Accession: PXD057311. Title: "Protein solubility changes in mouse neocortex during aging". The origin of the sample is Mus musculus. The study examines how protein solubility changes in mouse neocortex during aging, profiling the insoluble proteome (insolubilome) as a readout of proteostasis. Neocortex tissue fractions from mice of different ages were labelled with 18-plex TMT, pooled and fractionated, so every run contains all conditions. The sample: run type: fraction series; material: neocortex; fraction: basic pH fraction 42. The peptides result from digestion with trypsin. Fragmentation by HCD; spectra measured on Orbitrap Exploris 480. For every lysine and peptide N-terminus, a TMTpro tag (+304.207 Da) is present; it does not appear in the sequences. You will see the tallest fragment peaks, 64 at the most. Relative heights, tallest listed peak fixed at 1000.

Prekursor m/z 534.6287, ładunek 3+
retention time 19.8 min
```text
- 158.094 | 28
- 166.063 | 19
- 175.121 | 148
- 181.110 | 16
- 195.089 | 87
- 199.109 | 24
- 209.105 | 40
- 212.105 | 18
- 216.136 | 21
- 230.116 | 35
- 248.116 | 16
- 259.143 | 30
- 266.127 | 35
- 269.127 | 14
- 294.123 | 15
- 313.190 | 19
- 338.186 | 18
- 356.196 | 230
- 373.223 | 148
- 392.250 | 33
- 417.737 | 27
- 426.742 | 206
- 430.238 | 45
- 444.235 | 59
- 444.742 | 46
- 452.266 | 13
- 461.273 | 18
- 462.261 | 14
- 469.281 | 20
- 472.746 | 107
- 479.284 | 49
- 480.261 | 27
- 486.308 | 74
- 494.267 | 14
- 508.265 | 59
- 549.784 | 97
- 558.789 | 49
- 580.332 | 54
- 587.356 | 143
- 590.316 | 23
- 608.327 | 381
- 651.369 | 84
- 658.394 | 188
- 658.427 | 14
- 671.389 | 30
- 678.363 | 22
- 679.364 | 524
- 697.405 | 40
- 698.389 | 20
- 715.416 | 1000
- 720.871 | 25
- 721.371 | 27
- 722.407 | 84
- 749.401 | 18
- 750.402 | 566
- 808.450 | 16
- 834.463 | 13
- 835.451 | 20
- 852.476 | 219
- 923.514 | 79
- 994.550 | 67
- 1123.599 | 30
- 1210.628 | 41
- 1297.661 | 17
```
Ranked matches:
  SSEAAHGATLPTR, confident, 99%
Elemental formula: C61[13C]7H113N19[15N]2O23 | Calculated mass: 1600.8494 Da | Explained intensity: 92% | Bond coverage: 11 of 12 | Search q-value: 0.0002 | From protein: Spectrin beta chain (Sptbn2, Q68FG2) | Precursor neutral mass: 1600.864 Da
Assignments: y(1)-NH3 = 158.094 | y(1) = 175.121 | internal AH-CO = 181.110 | internal HG = 195.089 | internal PT = 199.109 | internal AH = 209.105 | internal GAT-H2O = 212.105 | internal GAT = 230.116 | y(2)-NH3 = 259.143 | internal AHG = 266.127 | y(3)-NH3 = 356.196 | y(3) = 373.223 | b(1) = 392.250 | y(8)-H2O²⁺ = 417.737 | y(8)²⁺ = 426.742 | b(6)²⁺ = 444.235 | b(2)-H2O = 461.273 | y(9)²⁺ = 462.261 | y(4)-NH3 = 469.281 | b(7)²⁺ = 472.746 | b(2) = 479.284 | y(4) = 486.308 | b(8)²⁺ = 508.265 | b(9)-H2O²⁺ = 549.784 | b(9)²⁺ = 558.789 | a(3) = 580.332 | y(5) = 587.356 | b(3)-H2O = 590.316 | b(3) = 608.327 | a(4) = 651.369 | y(6) = 658.394 | b(4) = 679.364 | y(7)-H2O = 697.405 | y(7)-NH3 = 698.389 | y(7) = 715.416 | a(5) = 722.407 | b(5) = 750.402 | y(8)-H2O = 834.463 | y(8)-NH3 = 835.451 | y(8) = 852.476 | y(9) = 923.514 | y(10) = 994.550 | y(11) = 1123.599 | y(12) = 1210.628